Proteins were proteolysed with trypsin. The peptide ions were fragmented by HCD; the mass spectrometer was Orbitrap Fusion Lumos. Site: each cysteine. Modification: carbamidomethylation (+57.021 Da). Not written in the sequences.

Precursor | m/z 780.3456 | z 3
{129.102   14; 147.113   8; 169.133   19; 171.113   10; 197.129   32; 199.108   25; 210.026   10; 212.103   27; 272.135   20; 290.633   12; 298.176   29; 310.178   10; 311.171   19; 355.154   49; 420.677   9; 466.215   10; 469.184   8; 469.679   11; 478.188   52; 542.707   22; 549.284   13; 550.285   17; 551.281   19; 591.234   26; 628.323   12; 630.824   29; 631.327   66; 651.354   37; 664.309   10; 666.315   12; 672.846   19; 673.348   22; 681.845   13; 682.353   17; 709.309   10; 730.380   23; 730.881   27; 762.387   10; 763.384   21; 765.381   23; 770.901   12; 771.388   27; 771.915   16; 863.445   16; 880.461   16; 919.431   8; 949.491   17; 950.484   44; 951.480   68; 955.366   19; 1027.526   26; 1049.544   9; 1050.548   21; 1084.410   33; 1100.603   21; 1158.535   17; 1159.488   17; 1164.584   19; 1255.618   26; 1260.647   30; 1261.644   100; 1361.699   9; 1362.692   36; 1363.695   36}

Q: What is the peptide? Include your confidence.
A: RN[Deamidated]GHNEMDEPMFTQPLMYK
P(correct): 98%

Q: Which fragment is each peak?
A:
m/z 147.113: y1 +K
m/z 310.178: y2 +Y
m/z 651.354: y5 +PLM
m/z 880.461: y7 +TQ
m/z 1027.526: y8 +F
m/z 1255.618: y10 +PM
m/z 272.135: b2 +RN[Deamidated]
m/z 466.215: b4 +GH
m/z 290.633: b5 2+ +N
m/z 709.309: b6 +E
m/z 355.154: b6 2+
m/z 420.677: b7 2+ +M
m/z 955.366: b8 +D
m/z 478.188: b8 2+
m/z 1084.410: b9 +E
m/z 542.707: b9 2+
m/z 591.234: b10 2+ +P
m/z 129.102: y1-H2O
m/z 762.387: y6-NH3
m/z 469.184: b8-H2O 2+
m/z 469.679: b8-NH3 2+

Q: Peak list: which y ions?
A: y1, y2, y5, y7, y8 and y10.

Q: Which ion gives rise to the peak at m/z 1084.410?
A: The m/z 1084.410 peak is b9, meaning the first 9 residues (RNGHNEMDE), charge 1+.

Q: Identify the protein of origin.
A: 2-oxoglutarate dehydrogenase complex component E1 (Ogdh, Q60597), residues 510 to 528.